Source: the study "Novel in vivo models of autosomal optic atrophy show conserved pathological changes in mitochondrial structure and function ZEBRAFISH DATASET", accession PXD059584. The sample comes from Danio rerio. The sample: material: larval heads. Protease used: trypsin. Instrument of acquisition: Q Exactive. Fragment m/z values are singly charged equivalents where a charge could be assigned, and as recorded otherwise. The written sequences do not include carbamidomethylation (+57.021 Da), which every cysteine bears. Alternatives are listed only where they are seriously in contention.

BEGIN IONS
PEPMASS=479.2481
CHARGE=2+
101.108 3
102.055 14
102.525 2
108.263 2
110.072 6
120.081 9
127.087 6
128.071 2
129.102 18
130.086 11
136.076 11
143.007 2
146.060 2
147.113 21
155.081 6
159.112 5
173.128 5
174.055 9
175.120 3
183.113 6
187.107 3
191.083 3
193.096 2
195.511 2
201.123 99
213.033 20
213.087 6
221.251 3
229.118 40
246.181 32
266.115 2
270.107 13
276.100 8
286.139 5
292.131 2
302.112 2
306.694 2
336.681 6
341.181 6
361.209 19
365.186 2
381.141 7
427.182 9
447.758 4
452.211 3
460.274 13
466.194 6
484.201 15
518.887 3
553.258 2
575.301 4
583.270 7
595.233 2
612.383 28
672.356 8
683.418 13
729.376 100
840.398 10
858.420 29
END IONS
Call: VEGPDVDVK 99%
Formula: C41H68N10O16; Calculated mass: 956.4815 Da; Mass error: +0.2 ppm; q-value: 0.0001; Protein match: AHNAK nucleoprotein (ahnak, F1QZ50); Taxon: Danio rerio; Precursor neutral mass: 956.482 Da
Matched peaks: 729.376 = y7+, 201.123 = a2+, 229.118 = b2+, 246.181 = y2+, 858.420 = y8+, 147.113 = y1+, 361.209 = y3+, 129.102 = y1-H2O+, 102.055 = E immonium, 460.274 = y4+, 270.107 = GPD internal, 130.086 = y1-NH3+, 427.182 = PDVD internal, 672.356 = y6+, 213.087 = PD internal, 336.681 = y6++, 155.081 = GP internal, 127.087 = GP-CO internal, 286.139 = b3+, 575.301 = y5+, 101.108 = K immonium